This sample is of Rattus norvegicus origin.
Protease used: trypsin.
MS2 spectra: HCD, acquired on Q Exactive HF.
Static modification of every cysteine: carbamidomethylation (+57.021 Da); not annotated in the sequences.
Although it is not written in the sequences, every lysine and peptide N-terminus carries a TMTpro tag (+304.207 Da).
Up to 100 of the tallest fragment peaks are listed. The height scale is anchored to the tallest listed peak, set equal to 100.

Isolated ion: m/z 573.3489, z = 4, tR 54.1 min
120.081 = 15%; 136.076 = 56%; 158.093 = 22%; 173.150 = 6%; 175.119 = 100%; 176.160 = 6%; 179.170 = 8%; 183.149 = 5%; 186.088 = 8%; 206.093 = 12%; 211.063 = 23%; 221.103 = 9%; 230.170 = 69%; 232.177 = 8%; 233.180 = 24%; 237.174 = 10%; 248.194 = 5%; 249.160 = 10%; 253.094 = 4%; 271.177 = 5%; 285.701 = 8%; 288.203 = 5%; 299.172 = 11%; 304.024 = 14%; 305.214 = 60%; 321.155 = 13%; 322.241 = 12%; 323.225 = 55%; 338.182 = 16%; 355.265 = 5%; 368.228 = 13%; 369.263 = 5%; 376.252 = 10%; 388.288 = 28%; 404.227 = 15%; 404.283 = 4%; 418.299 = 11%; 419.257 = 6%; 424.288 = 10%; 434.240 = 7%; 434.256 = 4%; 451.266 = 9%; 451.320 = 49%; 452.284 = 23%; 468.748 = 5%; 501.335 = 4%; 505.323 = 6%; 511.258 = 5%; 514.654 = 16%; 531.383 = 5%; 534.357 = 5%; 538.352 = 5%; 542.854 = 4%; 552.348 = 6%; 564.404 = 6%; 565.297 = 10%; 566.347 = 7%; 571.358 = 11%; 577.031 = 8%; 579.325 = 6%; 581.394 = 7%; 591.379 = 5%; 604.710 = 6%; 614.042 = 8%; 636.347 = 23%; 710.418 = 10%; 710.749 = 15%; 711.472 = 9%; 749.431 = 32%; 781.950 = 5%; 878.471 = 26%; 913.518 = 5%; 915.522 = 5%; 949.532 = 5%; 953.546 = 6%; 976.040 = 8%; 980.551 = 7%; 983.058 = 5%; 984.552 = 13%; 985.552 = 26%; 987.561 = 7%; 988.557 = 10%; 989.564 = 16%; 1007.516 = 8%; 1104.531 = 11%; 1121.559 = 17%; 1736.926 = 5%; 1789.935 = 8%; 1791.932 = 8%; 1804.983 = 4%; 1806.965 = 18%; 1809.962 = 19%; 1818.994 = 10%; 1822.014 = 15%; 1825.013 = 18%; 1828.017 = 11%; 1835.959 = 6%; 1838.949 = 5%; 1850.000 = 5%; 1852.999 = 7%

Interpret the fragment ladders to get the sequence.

Precursor at m/z 573.3489 and 4+, hence neutral mass 2289.366 Da.

For the y series, read from the C-terminus and start from water plus a proton (19.018):
y1 175.119: +156.101 = R
y2 338.182: +163.063 = Y
y3 451.266: +113.084 = L/I
y4 579.325: +128.059 = Q
y5 636.347: +57.022 = G
y6 749.431: +113.084 = L/I
y7 878.471: +129.040 = E
y8 1007.516: +129.045 = E
y9 1121.559: +114.043 = N
MH+ - last y ion: 1168.81 = maybe K(+304.21) + K(+304.21), after taking off the terminal +304.21

These steps get as far as <gap 1168.81>NEELGQLYR, leaving the gaps open. Read L as L or I.

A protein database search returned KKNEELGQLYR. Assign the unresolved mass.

1168.81 Da is [TMTpro]-K[TMTpro]K[TMTpro], whose residues add up to 1168.811.
The whole peptide comes to 2289.363 Da, against 2289.366 measured.

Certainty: 99%
Peak annotations: 175.119 -> y1, 305.214 -> whole tag, 136.076 -> imm. Y, 749.431 -> y6, 878.471 -> y7, 636.347 -> y5, 158.093 -> y1-NH3, 1121.559 -> y9, 338.182 -> y2, 514.654 -> b5³⁺, 321.155 -> y2-NH3, 571.358 -> b7³⁺, 299.172 -> int(LGQ), 1104.531 -> y9-NH3, 451.266 -> y3, 614.042 -> b8³⁺, 1007.516 -> y8, 434.240 -> y3-NH3, 579.325 -> y4, 552.348 -> b6³⁺, 369.263 -> b1²⁺